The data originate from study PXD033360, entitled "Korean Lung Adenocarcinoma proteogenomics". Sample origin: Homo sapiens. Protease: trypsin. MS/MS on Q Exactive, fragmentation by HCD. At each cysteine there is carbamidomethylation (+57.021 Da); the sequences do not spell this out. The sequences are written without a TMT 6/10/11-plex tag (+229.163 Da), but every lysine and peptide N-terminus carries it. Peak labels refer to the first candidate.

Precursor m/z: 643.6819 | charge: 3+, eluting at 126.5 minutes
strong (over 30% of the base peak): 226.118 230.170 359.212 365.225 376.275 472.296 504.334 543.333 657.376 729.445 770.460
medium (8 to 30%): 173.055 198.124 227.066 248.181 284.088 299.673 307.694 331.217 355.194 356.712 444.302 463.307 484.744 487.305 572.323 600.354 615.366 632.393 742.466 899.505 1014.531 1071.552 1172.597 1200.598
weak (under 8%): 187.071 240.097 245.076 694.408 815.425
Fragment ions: {"173.055": "DG internal", "187.071": "GE internal", "198.124": "PQ-28 internal", "226.118": "PQ internal", "227.066": "ED-18 internal", "230.170": "intact tag", "245.076": "ED internal", "331.217": "a1", "356.712": "y4-17^2+", "359.212": "b1", "365.225": "y4^2+", "376.275": "y1", "444.302": "a2", "472.296": "b2", "487.305": "y2-17", "504.334": "y2", "543.333": "b3", "600.354": "b4", "615.366": "y3-17", "632.393": "y3", "657.376": "b5", "729.445": "y4", "742.466": "a6", "770.460": "b6", "899.505": "b7", "1014.531": "b8", "1071.552": "b9", "1172.597": "a10", "1200.598": "b10"}
Leading candidate: ELAGGLEDGEPQQK [confident, 99%]
Modifications: only the fixed ones
Formula: C77[13C]8H139N19[15N]2O29
Matched intensity: 88%
Protein's organism: Homo sapiens
Precursor neutral mass: 1928.024 Da